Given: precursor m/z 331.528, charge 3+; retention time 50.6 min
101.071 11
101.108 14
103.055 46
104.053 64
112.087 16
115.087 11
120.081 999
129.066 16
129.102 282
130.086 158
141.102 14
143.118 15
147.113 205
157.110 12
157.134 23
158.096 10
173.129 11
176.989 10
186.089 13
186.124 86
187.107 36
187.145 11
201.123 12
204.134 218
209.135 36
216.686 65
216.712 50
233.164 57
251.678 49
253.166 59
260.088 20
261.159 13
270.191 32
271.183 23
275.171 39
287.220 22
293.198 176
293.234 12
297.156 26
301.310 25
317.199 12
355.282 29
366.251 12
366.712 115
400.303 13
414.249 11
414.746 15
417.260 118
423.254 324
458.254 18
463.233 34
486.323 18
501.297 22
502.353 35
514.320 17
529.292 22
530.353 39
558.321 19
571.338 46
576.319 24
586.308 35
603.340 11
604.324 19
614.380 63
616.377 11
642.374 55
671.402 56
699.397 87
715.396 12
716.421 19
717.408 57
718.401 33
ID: FLRLMGAGK
Reliability: very strong, 99%
Formula: C45H77N13O10S; Monoisotopic mass: 991.5637 Da; Bonds covered: 7 of 8; Protein: Small acidic protein (Smap, Q9R0P4); Position in protein: 41-49; Organism: Mus musculus; Residues whose order the peaks leave open: M5-G6
Matched peaks:
Imm-F: 120.081
y8^2: 423.254
y1-H2O: 129.102
y2: 204.134
y1: 147.113
y1-NH3: 130.086
b3: 417.260
y7^2: 366.712
y2-H2O: 186.124
Imm-M: 104.053
a2: 233.164
y3: 275.171
y2-NH3: 187.107
b3^2: 209.135
y5: 463.233
b6: 718.401
int(LR): 270.191
y6: 576.319
int(RLMG): 458.254
int(LRLM): 514.320
Imm-R-NH3: 112.087
int(GA): 129.066
Imm-K: 101.108
int(GAG): 186.089
b2: 261.159
y7-NH3: 715.396
int(GA-CO): 101.071

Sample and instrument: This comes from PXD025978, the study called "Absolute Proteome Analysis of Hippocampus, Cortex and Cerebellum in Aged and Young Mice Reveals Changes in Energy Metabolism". The analysed material came from Mus musculus. Sample details: strain: C57BL/10J; extract: SDS lysate, MED FASP LysC and trypsin digest. Digest: trypsin. For these measurements the instrument was Q Exactive HF and fragmentation was done by HCD.